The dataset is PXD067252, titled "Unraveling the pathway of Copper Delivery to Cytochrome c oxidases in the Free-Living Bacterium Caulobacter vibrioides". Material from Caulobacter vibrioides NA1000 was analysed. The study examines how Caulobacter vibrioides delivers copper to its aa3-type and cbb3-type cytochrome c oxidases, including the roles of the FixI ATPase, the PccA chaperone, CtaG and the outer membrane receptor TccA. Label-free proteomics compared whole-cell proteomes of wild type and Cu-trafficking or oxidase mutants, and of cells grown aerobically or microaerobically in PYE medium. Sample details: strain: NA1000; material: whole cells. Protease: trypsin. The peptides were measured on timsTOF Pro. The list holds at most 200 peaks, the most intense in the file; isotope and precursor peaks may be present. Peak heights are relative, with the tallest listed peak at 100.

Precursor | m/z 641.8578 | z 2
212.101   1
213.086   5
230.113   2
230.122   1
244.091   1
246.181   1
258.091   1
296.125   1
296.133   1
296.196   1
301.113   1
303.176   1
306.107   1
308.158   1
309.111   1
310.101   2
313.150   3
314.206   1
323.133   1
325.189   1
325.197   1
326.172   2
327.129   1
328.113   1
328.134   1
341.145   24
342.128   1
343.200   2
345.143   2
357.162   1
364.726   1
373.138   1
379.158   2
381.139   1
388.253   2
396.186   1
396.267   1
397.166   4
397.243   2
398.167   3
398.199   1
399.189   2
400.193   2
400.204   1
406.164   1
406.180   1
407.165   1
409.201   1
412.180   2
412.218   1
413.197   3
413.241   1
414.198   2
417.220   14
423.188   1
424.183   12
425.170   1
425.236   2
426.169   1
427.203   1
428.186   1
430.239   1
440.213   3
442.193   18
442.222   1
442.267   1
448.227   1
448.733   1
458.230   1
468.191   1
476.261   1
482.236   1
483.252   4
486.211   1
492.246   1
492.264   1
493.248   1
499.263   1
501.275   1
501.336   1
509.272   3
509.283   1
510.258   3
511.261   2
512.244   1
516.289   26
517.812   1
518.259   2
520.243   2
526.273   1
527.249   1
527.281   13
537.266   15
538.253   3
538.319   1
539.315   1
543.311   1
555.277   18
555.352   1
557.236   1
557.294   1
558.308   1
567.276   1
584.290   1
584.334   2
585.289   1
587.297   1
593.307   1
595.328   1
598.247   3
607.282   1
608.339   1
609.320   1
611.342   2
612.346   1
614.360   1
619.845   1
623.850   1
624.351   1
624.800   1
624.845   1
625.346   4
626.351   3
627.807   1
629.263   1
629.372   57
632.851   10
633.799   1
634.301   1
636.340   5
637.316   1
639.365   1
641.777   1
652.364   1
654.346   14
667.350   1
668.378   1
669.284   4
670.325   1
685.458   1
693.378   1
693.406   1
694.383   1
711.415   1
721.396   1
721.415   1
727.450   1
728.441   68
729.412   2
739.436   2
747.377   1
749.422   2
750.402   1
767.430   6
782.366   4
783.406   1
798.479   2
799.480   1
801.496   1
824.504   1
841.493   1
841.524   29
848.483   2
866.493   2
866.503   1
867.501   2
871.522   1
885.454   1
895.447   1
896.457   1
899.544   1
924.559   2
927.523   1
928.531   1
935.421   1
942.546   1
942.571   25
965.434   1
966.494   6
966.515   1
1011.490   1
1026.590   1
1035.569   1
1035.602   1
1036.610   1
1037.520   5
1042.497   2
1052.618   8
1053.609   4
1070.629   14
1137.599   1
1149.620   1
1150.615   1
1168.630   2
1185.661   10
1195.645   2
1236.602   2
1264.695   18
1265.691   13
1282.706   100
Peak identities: 1282.706 = parent, 728.441 = y7, 629.372 = y6, 841.524 = y8, 516.289 = y5, 942.571 = y9, 341.145 = b3, 555.277 = b5, 442.193 = b4, 537.266 = b5-H2O, 417.220 = y4, 654.346 = b6, 1070.629 = y10, 527.281 = a5, 424.183 = b4-H2O, 632.851 = parent-H2O²⁺, 1185.661 = y11, 1052.618 = y10-H2O, 767.430 = b7, 636.340 = b6-H2O, 213.086 = b2, 313.150 = a3, 626.351 = a6, 538.253 = b5-NH3, 749.422 = b7-H2O, 345.143 = internal-DQT, 414.198 = a4, 866.493 = b8, 739.436 = a7, 867.501 = b8 iso1, 1168.630 = y11-NH3, 343.200 = internal-QTL, 230.113 = internal-QT, 924.559 = y9-H2O, 848.483 = b8-H2O, 303.176 = y3, 314.206 = internal-TLV, 637.316 = b6-NH3, 327.129 = internal-DQT-H2O, 711.415 = y7-NH3, 442.267 = internal-QTLV, 212.101 = internal-QT-H2O, 425.170 = b4-NH3, 499.263 = y5-NH3, 244.091 = internal-DQ, 323.133 = b3-H2O, 296.196 = internal-TLV-H2O, 364.726 = y7²⁺, 750.402 = b7-NH3, 824.504 = y8-NH3, 325.189 = internal-QTL-H2O
Interpretation: PDQTLVLVNGAR - 99%
Modified residues: none; Molecular formula: C55H95N17O18; Calculated mass: 1281.7041 Da; Matched intensity: 73%; Cleavages seen: 9 of 11; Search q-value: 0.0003; From protein: TonB-dependent outer membrane receptor (CCNA_01738, A0A0H3C848); Position in protein: 106-117; Neutral mass: 1281.701 Da; Residues the ladder does not order: G10-R12